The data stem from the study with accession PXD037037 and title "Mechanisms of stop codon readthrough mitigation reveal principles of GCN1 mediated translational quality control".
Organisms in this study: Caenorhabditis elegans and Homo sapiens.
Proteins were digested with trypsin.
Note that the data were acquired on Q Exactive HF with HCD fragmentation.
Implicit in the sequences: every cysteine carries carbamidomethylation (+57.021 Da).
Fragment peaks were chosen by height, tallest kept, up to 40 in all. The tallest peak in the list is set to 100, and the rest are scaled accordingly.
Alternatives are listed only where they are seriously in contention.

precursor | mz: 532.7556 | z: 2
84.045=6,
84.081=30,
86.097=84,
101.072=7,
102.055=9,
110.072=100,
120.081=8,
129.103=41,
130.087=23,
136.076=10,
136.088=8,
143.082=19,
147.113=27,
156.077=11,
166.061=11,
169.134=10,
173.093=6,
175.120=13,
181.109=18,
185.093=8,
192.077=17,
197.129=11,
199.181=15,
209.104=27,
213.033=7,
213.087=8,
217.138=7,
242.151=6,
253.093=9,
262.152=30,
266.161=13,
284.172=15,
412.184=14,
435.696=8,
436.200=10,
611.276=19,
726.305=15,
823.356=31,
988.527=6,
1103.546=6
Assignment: AAVPDSFDSR
Confidence: 0.99
Calculated monoisotopic mass: 1063.4934 Da | Matched intensity: 21% | Bonds covered: 6 of 9 | Protein: Peptidase C1A papain C-terminal domain-containing protein (cpr-9, Q20950) | Residues: 95-104 | Taxon: Caenorhabditis elegans | Observed mass: 1063.497 Da | Peptide ends: one end was not made by the enzyme
Interpreted peaks:
84.045=6 ?,
84.081=30 ?,
86.097=84 ?,
101.072=7 ?,
102.055=9 ?,
110.072=100 ?,
120.081=8 Imm-F,
129.103=41 ?,
130.087=23 ?,
136.076=10 ?,
136.088=8 ?,
143.082=19 b2,
147.113=27 ?,
156.077=11 ?,
166.061=11 ?,
169.134=10 ?,
173.093=6 ?,
175.120=13 y1,
181.109=18 ?,
185.093=8 ?,
192.077=17 ?,
197.129=11 ?,
199.181=15 ?,
209.104=27 ?,
213.033=7 ?,
213.087=8 ?,
217.138=7 ?,
242.151=6 b3,
253.093=9 ?,
262.152=30 y2,
266.161=13 ?,
284.172=15 ?,
412.184=14 y7++,
435.696=8 ?,
436.200=10 ?,
611.276=19 y5,
726.305=15 y6,
823.356=31 y7,
988.527=6 ?,
1103.546=6 ?